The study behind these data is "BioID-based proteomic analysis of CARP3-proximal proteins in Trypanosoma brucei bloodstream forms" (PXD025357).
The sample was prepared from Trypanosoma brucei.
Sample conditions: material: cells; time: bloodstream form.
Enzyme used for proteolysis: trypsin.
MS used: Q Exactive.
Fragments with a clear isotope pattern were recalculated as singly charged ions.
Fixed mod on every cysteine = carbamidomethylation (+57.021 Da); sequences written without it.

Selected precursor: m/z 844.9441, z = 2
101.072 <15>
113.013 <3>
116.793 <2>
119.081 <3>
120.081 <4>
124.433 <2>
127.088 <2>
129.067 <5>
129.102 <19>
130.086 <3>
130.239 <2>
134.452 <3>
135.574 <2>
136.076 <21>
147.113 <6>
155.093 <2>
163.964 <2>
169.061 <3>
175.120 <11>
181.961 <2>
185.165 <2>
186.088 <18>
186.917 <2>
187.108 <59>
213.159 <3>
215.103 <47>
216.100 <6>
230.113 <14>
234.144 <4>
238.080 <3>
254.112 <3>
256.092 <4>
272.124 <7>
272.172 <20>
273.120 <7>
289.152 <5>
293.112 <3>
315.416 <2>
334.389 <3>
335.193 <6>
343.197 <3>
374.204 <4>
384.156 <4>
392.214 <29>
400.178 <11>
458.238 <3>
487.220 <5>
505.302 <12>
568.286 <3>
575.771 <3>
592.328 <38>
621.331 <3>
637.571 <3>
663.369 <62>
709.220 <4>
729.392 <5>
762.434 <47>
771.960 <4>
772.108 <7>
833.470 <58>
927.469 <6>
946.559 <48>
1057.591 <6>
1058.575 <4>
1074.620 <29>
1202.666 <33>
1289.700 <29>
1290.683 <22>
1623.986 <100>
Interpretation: DVGQSGAQLAVASLGTSK
Posterior probability: 99%
PTMs: none
Molecular formula: C70H121N21O27
Error: -0.3 ppm
Share of listed intensity explained: 69%
Protein's organism: Trypanosoma brucei
Order not fixed by the main ion series: D1-V2, G6-A7
Ion assignments: 101.072 [immonium Q], 129.067 [int GA], 129.102 [y1-H2O], 130.086 [y1-NH3], 147.113 [y1], 186.088 [int GQ], 187.108 [a2], 215.103 [b2], 216.100 [int QS], 234.144 [y2], 254.112 [b3-H2O], 272.124 [b3], 273.120 [int GQS], 335.193 [y3], 374.204 [y4-H2O], 392.214 [y4], 400.178 [b4], 487.220 [b5], 505.302 [y5], 592.328 [y6], 663.369 [y7], 729.392 [y16-NH3++], 762.434 [y8], 833.470 [y9], 927.469 [b10], 946.559 [y10], 1057.591 [y11-NH3], 1074.620 [y11], 1202.666 [y13], 1289.700 [y14]